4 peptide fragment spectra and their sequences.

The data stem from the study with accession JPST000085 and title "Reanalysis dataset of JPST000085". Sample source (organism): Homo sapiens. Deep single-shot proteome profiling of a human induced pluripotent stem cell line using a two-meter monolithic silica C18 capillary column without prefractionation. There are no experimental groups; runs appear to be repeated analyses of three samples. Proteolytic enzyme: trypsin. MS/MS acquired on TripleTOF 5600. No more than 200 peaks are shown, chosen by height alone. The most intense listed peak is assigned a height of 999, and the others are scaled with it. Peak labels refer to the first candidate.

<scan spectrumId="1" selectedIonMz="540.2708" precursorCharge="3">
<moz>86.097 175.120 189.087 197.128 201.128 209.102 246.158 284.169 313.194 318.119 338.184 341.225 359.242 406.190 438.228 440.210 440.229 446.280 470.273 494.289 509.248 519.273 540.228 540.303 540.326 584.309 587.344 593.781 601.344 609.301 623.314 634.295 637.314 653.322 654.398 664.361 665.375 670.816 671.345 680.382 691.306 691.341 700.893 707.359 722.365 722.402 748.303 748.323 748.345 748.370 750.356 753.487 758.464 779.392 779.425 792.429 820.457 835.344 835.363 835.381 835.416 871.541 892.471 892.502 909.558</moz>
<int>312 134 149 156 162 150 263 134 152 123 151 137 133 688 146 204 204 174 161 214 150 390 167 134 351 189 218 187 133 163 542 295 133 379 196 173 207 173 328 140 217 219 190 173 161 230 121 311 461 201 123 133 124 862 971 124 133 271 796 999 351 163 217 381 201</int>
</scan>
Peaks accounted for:
| m/z | ion |
|---|---|
| 86.097 | imm(L/I) |
| 175.120 | y1 |
| 318.119 | y2-NH3 |
| 341.225 | b3 |
| 406.190 | y3 |
| 438.228 | b4-H2O |
| 509.248 | y10-H2O²⁺ |
| 519.273 | y4 |
| 584.309 | b5 |
| 634.295 | y5 |
| 653.322 | b6-H2O |
| 671.345 | b6 |
| 748.345 | y7 |
| 835.381 | y8 |
Candidates, best first:
- QIVDQSLSGGDLAC[Carbamidomethyl]R 0.99
Explained intensity: 28%; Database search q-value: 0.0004; Stretches of unproven order: Q1-V3, D4-Q5, A13-C14

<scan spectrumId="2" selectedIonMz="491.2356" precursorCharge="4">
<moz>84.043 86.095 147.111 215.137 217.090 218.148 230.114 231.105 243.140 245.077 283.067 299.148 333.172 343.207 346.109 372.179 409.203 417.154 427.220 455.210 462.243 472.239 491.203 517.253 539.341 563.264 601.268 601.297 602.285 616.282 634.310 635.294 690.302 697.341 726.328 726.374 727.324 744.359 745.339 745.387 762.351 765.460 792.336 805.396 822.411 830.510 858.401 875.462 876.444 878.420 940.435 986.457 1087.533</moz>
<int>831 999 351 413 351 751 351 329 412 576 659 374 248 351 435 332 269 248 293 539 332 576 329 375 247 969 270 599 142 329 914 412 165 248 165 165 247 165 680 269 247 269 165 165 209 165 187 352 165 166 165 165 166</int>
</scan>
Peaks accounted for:
| m/z | ion |
|---|---|
| 84.043 | imm(E-H2O) |
| 86.095 | imm(L/I) |
| 147.111 | y1 |
| 218.148 | y2 |
| 230.114 | b2 |
| 245.077 | ED internal |
| 333.172 | y3 |
| 455.210 | b4-NH3 |
| 472.239 | b4 |
| 563.264 | y5 |
| 601.268 | b5 |
| 616.282 | y6-H2O |
| 634.310 | y6 |
| 697.341 | b6-NH3 |
| 744.359 | y7-H2O |
| 745.339 | y7-NH3 |
| 762.351 | y7 |
| 858.401 | y15-NH3²⁺ |
| 875.462 | y8 |
| 940.435 | b8-H2O |
| 986.457 | y9-H2O |
Candidates, best first:
- TQLEELEDELQATEDAK 0.99
Explained intensity: 51%; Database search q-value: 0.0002; Stretches of unproven order: T1-Q2, L3-E4, L6-E9, T13-E14

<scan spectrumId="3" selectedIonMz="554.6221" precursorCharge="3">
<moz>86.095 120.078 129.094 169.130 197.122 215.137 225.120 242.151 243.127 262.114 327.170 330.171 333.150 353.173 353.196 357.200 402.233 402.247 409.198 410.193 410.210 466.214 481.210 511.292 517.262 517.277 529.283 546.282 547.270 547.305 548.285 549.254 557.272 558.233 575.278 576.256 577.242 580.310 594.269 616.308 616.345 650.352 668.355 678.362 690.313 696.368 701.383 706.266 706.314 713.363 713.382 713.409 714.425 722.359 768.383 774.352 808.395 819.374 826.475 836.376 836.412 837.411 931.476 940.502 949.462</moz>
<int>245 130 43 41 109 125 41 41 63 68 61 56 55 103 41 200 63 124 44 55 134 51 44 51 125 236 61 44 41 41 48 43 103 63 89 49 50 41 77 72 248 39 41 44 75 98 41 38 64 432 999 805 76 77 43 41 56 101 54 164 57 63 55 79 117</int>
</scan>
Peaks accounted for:
| m/z | ion |
|---|---|
| 86.095 | imm(L/I) |
| 120.078 | imm(F) |
| 215.137 | a2 |
| 225.120 | b2-H2O |
| 242.151 | IQ internal |
| 357.200 | y6²⁺ |
| 402.247 | y3 |
| 410.210 | b4-H2O |
| 517.277 | y4 |
| 557.272 | b5-H2O |
| 575.278 | b5 |
| 616.345 | y5 |
| 696.368 | y6-NH3 |
| 713.382 | y6 |
| 722.359 | b6 |
| 808.395 | a7 |
| 819.374 | b7-NH3 |
| 826.475 | y7 |
| 836.376 | b7 |
| 931.476 | b8-H2O |
| 940.502 | y8 |
| 949.462 | b8 |
Candidates, best first:
- EIQGFFNIPVDNLR 0.99
Explained intensity: 50%; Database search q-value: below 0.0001; Stretches of unproven order: E1-F5, N12-R14

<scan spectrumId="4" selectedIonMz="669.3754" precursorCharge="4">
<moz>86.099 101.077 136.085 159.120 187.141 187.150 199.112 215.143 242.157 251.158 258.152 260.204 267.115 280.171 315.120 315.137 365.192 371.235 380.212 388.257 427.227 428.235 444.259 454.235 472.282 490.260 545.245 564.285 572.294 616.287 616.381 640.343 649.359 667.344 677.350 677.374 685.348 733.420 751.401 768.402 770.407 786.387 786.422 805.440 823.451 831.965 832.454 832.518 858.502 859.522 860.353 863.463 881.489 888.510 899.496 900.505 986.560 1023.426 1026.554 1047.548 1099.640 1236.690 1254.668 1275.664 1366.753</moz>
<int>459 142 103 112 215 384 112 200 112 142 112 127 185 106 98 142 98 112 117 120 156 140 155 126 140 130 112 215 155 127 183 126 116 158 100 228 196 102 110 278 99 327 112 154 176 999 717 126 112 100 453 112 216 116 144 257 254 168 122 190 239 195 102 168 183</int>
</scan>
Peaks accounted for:
| m/z | ion |
|---|---|
| 86.099 | imm(L/I) |
| 187.141 | a2 |
| 215.143 | b2 |
| 260.204 | y2 |
| 371.235 | y3-NH3 |
| 388.257 | y3 |
| 472.282 | b5 |
| 564.285 | PTVEH internal |
| 616.381 | y5 |
| 640.343 | b7-H2O |
| 768.402 | b8-H2O |
| 786.387 | b8 |
| 823.451 | y14-NH3²⁺ |
| 831.965 | y14²⁺ |
| 858.502 | y7 |
| 881.489 | b9-H2O |
| 888.510 | y15²⁺ |
| 899.496 | b9 |
| 900.505 | b17-NH3²⁺ |
| 986.560 | y8 |
| 1099.640 | y9 |
| 1236.690 | y10 |
Candidates, best first:
- TISAVGEQLLPTVEHLQLELDQLK 0.90
Explained intensity: 43%; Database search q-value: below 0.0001; Stretches of unproven order: T1-I2, S3-V5, G6-Q8, P11-E14, L18-E19, L20-D21, L23-K24